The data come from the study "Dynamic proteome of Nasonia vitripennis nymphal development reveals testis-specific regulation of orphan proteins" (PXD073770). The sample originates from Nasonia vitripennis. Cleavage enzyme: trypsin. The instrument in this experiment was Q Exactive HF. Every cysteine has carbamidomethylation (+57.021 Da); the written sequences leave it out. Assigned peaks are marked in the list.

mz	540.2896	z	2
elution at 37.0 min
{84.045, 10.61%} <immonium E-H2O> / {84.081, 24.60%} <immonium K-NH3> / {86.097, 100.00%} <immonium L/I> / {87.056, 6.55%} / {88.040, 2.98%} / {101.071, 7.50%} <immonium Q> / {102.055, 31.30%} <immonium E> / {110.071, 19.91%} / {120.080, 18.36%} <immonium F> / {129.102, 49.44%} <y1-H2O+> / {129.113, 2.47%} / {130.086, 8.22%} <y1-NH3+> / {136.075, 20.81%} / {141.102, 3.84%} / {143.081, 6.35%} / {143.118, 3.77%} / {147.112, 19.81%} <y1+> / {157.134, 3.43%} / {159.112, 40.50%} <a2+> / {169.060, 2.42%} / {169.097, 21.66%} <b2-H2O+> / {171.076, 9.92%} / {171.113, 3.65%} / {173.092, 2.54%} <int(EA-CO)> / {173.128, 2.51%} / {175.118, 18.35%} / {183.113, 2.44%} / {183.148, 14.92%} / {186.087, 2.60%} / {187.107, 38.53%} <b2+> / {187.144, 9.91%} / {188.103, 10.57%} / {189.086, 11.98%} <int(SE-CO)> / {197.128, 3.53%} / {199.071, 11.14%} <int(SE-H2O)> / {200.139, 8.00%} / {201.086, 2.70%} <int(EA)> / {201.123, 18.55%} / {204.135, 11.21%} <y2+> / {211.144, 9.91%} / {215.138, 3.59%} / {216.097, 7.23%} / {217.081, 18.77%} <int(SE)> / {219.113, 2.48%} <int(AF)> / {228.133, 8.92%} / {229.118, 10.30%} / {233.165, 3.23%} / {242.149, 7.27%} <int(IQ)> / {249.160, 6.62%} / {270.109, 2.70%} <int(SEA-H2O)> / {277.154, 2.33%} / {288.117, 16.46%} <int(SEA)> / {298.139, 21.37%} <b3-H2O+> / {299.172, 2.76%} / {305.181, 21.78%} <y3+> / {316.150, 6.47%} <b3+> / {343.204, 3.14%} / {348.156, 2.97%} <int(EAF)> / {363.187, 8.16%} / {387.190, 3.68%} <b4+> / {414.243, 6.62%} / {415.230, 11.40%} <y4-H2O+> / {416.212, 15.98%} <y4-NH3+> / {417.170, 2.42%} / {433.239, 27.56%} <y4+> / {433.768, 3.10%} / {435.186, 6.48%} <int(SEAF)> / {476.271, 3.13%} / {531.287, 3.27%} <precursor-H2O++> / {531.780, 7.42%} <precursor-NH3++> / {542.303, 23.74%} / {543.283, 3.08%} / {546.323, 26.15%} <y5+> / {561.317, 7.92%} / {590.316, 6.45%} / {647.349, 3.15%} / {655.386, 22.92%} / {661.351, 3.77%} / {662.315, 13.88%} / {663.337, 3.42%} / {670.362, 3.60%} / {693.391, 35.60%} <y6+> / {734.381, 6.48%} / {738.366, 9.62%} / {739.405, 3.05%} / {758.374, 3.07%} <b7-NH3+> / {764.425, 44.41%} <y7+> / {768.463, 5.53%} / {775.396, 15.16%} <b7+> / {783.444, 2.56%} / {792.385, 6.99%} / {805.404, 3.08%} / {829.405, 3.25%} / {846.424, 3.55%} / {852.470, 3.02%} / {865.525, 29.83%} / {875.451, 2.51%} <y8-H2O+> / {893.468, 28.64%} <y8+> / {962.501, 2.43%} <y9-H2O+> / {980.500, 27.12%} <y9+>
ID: VSEAFIQTGK
Certainty: 99%
Mods: none
Molecular formula: C48H78N12O16
Precursor mass error: -1.1 ppm
Explained intensity: 64%
Cleavages seen: 9 of 9
Taxon: Nasonia vitripennis
Order not shown by the fragments: none
Probably co-isolated: KFEQELANANISEK, charge 3, m/z 540.95; its peaks: y3+ 363.187, y4+ 476.271, y5+ 590.316, y6+ 661.351, b5+ 662.315, y8+ 846.424